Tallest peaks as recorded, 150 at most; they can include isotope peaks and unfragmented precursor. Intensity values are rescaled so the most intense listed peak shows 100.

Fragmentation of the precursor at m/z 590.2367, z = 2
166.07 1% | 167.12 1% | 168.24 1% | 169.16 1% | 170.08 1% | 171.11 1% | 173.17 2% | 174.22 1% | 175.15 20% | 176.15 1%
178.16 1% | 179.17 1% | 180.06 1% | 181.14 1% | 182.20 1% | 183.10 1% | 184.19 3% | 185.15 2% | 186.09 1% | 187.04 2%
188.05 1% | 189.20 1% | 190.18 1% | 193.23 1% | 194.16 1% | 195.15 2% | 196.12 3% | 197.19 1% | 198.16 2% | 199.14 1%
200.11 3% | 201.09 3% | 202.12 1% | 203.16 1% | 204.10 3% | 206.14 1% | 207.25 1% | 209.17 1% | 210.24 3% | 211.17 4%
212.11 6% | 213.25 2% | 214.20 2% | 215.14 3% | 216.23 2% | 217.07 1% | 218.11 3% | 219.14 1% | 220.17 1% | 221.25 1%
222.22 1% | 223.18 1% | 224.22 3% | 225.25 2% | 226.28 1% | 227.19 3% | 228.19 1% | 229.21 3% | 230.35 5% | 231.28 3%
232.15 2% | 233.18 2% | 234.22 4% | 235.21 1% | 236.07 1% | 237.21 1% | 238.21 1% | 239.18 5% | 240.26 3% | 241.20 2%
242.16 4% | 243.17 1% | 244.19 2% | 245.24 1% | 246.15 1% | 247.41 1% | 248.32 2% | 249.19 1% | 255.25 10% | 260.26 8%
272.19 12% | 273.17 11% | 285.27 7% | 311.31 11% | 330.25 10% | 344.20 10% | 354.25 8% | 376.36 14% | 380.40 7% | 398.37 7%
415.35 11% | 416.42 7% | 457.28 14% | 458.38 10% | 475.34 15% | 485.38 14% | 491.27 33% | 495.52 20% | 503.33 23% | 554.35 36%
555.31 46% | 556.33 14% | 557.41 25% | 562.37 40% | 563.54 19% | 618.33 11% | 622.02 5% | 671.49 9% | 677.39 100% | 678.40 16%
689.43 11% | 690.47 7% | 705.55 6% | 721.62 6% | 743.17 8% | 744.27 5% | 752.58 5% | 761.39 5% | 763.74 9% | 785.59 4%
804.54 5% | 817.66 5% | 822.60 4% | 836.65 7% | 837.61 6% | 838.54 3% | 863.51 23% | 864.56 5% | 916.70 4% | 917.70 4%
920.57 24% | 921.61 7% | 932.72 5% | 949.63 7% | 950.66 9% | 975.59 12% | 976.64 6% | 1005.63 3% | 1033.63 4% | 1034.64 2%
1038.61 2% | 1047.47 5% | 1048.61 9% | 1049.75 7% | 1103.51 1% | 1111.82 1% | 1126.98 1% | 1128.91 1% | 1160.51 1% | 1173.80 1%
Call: N[Deamidated]GSGWDADSNR
How sure: confident
Mods: deamidation on N1
Monoisotopic mass: 1178.4588 Da
Protein's organism: Homo sapiens
Precursor neutral mass: 1178.459 Da
Stretches of unproven order: N1-S3, S9-N10
Assigned peaks:
- 175.15: y1
- 376.36: y3
- 491.27: y4
- 562.37: y5
- 677.39: y6
- 863.51: y7
- 920.57: y8
- 260.26: b3
- 503.33: b5
- 618.33: b6
- 689.43: b7
- 804.54: b8
- 272.19: y2-17
- 330.25: y6-18^2
- 242.16: b3-18
- 485.38: b5-18
- 475.34: a5
- 563.54: y5 isotope
- 678.40: y6 isotope
- 864.56: y7 isotope
- 921.61: y8 isotope

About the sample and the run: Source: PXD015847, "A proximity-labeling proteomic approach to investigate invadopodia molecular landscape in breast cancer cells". The analysed material came from Homo sapiens. BioID proximity biotinylation was used to map the in-cell neighbours of the invadopodia protein Tks5 in MDA-MB-231 breast cancer cells seeded on gelatin. Biotinylated proteins captured from cells expressing full-length Tks5-BirA*, PX-domain-deleted Tks5-BirA* (short form, not localized to invadopodia) or BirA* alone were compared by label-free quantification, with biological duplicates each injected three times. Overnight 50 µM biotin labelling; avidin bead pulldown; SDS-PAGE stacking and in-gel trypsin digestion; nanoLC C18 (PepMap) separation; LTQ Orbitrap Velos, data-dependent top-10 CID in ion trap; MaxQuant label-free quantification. Sample details: strain: MDA-MB-231; material: cells; extract: avidin pulldown of biotinylated proteins. The proteins underwent trypsin digestion. The experiment used LTQ Orbitrap Velos as its mass spectrometer. The fragment scans are low resolution (about ±0.5 m/z).